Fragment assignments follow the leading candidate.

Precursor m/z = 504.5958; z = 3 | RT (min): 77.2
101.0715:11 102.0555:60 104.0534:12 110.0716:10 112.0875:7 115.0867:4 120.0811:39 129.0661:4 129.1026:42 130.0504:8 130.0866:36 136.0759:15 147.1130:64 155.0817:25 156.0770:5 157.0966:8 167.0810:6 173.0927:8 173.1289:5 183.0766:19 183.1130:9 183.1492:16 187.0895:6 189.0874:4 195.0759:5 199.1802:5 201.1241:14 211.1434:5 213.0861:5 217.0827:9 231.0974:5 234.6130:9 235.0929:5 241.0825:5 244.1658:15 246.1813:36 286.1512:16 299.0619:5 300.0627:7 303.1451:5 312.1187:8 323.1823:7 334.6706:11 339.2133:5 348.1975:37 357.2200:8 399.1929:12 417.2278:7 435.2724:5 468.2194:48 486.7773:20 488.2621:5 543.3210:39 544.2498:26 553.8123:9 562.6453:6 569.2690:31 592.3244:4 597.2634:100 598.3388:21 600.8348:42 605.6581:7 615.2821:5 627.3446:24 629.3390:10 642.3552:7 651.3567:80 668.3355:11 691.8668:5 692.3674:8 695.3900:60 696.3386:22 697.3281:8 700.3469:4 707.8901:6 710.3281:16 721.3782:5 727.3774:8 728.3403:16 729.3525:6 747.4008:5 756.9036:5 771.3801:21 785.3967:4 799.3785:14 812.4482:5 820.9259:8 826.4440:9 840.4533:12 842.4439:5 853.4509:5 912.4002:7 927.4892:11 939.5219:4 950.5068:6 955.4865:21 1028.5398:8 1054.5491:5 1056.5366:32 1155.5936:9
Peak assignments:
y3 +RIF: 435.2724
y4 +Y: 598.3388
y5 +P: 695.3900
y5(2+): 348.1975
y7 +SA: 853.4509
y8 +P: 950.5068
y9(2+) +R: 553.8123
y10(2+) +F: 627.3446
y11(2+) +E: 691.8668
b2-H2O: 241.0825
b4-H2O: 544.2498
b6-H2O: 728.3403
b7-H2O: 799.3785
a1: 102.0555
a2: 231.0974
PYR internal: 417.2278
FRPS internal: 488.2621
imm. R-NH3: 112.0875
imm. F: 120.0811
imm. Y: 136.0759
Best candidate: EEFRPSAPYRIF
Conf.: very strong, 99%
Elemental formula: C71H102N18O19
Precursor error: +5.8 ppm
Backbone bonds with an ion: 8 of 11
Organism: Mus musculus
Neutral mass: 1510.766 Da
Stretches of unproven order: S6-A7, R10-F12

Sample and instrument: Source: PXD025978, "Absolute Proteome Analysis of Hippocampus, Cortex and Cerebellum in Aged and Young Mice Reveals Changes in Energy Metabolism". The sample was sourced from Mus musculus. The sample: strain: C57BL/10J; extract: SDS lysate, MED FASP LysC and trypsin digest. Proteolytic enzyme: trypsin. The measurements used Q Exactive HF as the mass spectrometer and HCD for fragmentation.